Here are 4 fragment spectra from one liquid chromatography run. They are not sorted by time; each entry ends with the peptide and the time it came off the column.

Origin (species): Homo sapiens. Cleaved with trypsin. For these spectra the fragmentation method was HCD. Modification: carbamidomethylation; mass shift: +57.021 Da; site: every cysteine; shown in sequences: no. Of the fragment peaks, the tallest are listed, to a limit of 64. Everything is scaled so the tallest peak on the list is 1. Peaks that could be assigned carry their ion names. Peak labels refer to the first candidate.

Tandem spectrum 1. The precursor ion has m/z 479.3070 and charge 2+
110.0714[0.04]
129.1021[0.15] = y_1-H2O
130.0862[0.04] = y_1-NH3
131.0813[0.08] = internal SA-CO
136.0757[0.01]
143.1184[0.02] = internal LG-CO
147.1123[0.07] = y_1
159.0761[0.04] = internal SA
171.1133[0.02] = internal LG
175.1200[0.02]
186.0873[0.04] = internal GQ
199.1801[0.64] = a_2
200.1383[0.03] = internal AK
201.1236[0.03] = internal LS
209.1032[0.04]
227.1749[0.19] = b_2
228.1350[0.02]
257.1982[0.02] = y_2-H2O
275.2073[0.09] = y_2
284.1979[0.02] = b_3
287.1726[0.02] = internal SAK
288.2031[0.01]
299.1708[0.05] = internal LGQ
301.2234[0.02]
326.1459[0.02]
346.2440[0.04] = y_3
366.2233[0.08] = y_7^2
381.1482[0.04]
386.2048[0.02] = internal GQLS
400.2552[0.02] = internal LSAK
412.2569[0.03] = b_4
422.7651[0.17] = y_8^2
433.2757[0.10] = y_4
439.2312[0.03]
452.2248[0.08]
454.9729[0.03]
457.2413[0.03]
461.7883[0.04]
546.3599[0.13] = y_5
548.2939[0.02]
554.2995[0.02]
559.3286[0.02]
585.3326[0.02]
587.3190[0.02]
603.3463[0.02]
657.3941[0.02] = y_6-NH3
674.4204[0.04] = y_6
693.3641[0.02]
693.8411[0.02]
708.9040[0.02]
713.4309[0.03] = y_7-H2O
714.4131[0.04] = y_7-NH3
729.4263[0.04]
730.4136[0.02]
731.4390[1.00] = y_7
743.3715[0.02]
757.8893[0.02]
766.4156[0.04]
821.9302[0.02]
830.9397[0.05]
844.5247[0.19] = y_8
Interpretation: LLGQLSAKK - very strong, 99%
RT (min): 34.4

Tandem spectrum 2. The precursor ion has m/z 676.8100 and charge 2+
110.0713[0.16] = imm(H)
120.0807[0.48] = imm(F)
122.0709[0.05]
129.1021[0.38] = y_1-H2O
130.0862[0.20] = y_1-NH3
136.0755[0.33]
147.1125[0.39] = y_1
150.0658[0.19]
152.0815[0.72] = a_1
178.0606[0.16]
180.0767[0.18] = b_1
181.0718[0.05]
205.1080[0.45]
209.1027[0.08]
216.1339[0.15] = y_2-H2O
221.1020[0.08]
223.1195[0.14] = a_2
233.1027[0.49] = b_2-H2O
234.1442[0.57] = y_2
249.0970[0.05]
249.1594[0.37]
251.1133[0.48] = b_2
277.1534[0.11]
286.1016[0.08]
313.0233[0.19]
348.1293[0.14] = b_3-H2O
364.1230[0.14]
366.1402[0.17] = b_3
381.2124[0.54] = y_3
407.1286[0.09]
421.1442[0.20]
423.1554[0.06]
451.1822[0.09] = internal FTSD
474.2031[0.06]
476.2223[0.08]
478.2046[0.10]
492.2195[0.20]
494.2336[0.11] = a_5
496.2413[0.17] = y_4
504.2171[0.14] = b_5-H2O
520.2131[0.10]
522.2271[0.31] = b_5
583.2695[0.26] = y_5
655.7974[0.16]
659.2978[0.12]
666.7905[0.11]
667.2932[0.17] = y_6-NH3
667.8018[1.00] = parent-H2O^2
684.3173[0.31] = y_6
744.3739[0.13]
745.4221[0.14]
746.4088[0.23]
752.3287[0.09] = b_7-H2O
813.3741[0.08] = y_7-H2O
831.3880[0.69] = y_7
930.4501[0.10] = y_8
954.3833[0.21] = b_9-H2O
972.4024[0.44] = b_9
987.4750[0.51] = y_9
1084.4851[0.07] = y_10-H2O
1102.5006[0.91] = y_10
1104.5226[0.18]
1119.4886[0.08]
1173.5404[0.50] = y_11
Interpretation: [Acetyl]-HADGVFTSDFSK - very strong, 99%
RT (min): 45.9

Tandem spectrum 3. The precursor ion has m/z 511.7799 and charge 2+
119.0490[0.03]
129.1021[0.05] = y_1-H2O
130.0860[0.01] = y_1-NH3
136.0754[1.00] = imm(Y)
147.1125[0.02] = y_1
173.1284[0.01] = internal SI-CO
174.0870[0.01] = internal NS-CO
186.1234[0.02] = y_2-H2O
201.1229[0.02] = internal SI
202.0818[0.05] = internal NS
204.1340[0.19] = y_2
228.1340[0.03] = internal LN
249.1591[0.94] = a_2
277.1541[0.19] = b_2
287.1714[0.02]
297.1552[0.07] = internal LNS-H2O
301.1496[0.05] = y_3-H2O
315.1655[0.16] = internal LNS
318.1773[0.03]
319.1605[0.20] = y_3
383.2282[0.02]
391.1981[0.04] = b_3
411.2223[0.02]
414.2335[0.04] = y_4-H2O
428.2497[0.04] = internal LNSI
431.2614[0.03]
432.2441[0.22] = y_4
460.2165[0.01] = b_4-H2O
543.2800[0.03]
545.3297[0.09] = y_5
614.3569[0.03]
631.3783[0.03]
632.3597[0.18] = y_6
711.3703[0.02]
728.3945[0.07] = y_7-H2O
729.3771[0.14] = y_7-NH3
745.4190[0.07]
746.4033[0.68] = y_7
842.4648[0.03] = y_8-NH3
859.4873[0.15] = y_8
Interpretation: YLNSILN[Deamidated]GK - very strong, 99%
RT (min): 46.5

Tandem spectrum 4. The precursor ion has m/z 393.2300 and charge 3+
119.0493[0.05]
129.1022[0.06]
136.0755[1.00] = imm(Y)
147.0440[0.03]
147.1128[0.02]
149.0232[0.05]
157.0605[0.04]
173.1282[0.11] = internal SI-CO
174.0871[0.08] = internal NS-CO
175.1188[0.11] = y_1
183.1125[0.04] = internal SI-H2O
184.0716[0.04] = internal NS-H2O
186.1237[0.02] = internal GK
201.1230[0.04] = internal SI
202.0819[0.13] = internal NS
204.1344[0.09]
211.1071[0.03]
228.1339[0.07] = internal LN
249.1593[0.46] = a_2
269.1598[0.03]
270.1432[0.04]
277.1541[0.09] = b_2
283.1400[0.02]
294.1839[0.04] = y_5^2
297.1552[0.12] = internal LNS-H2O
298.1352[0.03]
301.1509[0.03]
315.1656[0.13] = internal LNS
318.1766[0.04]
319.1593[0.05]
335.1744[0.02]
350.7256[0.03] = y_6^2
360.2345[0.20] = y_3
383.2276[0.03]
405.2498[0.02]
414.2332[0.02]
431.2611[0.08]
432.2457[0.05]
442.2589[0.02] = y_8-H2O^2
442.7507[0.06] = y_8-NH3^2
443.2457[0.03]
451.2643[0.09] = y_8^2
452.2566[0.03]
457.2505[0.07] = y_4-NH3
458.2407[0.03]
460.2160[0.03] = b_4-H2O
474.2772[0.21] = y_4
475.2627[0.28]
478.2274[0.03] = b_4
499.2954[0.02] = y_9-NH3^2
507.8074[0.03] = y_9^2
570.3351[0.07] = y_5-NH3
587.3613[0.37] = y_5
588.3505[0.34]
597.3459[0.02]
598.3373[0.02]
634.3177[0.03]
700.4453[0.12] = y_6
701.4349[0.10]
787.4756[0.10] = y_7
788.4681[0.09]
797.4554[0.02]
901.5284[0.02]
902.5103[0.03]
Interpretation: YLNSILNGKR - strong, 90%
RT (min): 42.3